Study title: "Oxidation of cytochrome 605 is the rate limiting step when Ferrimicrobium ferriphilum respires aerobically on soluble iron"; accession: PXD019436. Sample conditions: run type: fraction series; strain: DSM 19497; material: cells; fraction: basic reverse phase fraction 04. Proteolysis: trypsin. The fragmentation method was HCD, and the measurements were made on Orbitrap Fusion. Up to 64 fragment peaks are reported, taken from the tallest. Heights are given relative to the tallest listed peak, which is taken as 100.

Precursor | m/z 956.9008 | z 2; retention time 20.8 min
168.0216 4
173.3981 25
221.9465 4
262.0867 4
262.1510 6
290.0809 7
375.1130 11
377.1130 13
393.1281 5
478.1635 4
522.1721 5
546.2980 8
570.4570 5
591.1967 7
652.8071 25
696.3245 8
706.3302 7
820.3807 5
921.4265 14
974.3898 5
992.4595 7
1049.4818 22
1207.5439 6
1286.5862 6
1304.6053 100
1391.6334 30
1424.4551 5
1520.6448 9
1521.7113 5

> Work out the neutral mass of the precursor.
M = (m/z − 1.00728) × 2 = 1911.787 Da.

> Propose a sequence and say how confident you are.
1) MTC(cam)ESPGTGATNC(cam)GAGVSR	99%

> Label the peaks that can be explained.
[(262.0867, "int. TC(cam)"), (262.1510, "y(2)"), (290.0809, "int. C(cam)E"), (375.1130, "b(3)-H2O"), (377.1130, "int. C(cam)ES"), (393.1281, "b(3)"), (478.1635, "int. TC(cam)ES"), (522.1721, "b(4)"), (546.2980, "y(6)"), (591.1967, "b(5)-H2O"), (652.8071, "y(14)²⁺"), (696.3245, "y(15)²⁺"), (706.3302, "y(7)"), (820.3807, "y(8)"), (921.4265, "y(9)"), (974.3898, "b(10)-H2O"), (992.4595, "y(10)"), (1049.4818, "y(11)"), (1207.5439, "y(13)"), (1286.5862, "y(14)-H2O"), (1304.6053, "y(14)"), (1391.6334, "y(15)")]

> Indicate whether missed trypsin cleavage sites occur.
No, none.

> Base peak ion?
m/z 1304.6053: y(14), the last 14 residues (PGTGATNCGAGVSR), charge 1+.

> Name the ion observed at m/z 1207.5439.
Ion: y(13). m/z: 1207.5439. Corresponds to the last 13 residues (GTGATNCGAGVSR), charge 1+.